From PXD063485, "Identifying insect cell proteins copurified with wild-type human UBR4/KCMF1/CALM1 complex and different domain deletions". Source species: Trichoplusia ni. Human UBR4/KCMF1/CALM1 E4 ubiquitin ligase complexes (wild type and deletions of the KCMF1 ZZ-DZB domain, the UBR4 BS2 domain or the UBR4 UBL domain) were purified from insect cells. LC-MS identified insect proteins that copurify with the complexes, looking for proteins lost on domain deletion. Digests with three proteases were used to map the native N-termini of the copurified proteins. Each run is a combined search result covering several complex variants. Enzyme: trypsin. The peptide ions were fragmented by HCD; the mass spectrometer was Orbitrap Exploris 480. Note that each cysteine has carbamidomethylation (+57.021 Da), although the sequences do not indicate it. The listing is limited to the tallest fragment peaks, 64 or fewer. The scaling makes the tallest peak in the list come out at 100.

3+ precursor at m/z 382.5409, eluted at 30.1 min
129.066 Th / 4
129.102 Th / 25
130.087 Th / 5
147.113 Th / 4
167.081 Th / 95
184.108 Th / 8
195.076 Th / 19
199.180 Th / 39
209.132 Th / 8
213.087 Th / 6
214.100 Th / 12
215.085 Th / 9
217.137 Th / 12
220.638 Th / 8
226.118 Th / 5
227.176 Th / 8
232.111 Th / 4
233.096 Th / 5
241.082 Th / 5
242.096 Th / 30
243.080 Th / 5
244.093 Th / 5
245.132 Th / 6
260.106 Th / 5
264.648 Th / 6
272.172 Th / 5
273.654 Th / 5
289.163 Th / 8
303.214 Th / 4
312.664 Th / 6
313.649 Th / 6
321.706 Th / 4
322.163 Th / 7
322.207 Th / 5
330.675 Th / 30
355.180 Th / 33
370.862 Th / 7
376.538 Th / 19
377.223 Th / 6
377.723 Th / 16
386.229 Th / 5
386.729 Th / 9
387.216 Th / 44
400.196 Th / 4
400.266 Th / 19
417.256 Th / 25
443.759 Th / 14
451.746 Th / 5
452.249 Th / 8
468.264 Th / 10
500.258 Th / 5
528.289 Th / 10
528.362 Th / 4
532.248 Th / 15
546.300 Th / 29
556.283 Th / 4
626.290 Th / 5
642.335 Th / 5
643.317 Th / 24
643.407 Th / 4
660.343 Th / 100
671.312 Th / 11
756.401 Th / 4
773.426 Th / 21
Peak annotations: y1-H2O+ at 129.102, y1-NH3+ at 130.087, y1+ at 147.113, int LI-CO at 199.180, y3++ at 209.132, int ML-CO at 217.137, int LI at 227.176, a2+ at 232.111, b2-H2O+ at 242.096, b2-NH3+ at 243.080, int NE at 244.093, int ML at 245.132, b2+ at 260.106, y4-H2O++ at 264.648, y4++ at 273.654, y2+ at 303.214, y5-NH3++ at 322.163, y5++ at 330.675, b3-H2O+ at 355.180, precursor-H2O+++ at 376.538, y6++ at 387.216, int ENR at 400.196, y3+ at 417.256, y7++ at 443.759, b4-H2O+ at 468.264, b8++ at 500.258, y4-H2O+ at 528.289, y4+ at 546.300, y5-H2O+ at 642.335, y5-NH3+ at 643.317, y5+ at 660.343, y6-NH3+ at 756.401, y6+ at 773.426
Candidates:
1. QMLINENRK (0.99)
PTMs: none
Formula: C47H84N16O15S
Monoisotopic mass: 1144.6023 Da
Precursor mass error: -1.2 ppm
Cleavages seen: 7 of 8
Taxon: Trichoplusia ni